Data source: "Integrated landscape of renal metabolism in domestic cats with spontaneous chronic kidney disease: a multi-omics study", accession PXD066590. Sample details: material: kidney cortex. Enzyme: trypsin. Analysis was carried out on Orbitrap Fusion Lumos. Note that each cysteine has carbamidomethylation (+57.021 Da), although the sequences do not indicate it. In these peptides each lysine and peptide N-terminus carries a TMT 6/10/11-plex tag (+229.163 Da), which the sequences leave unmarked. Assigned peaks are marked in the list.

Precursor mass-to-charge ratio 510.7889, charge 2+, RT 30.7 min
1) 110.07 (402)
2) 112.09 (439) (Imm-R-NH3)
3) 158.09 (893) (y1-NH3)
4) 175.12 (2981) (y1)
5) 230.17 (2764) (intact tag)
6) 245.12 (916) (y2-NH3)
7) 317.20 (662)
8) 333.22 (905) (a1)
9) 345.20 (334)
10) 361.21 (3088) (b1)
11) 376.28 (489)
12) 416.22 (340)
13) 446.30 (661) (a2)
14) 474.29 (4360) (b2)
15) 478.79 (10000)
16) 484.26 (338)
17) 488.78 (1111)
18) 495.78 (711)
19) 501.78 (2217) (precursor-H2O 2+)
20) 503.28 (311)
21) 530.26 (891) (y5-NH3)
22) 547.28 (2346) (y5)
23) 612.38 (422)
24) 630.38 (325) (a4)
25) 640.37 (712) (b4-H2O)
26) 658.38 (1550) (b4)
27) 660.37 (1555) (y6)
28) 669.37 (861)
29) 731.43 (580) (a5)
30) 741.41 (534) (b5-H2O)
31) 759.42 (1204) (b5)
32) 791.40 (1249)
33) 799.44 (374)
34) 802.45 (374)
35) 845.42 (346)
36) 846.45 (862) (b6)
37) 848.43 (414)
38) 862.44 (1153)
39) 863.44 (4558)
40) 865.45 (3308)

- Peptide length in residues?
  Its length is 7 residues.

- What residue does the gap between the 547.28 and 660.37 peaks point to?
  Delta = 113.09; match: leucine or isoleucine (L/I) (residue mass 113.08).

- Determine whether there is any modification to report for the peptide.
  Nope.

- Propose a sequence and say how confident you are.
  MLPSTSR (confident)

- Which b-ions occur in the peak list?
  b1, b2, b4, b5 and b6.

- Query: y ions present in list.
  y1, y5 and y6.

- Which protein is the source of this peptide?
  PCI domain-containing protein (PSMD3, A0ABI7ZCA6), residues 98 to 104.

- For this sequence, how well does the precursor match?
  With a calculated m/z of 510.7891, the error comes to -0.4 ppm.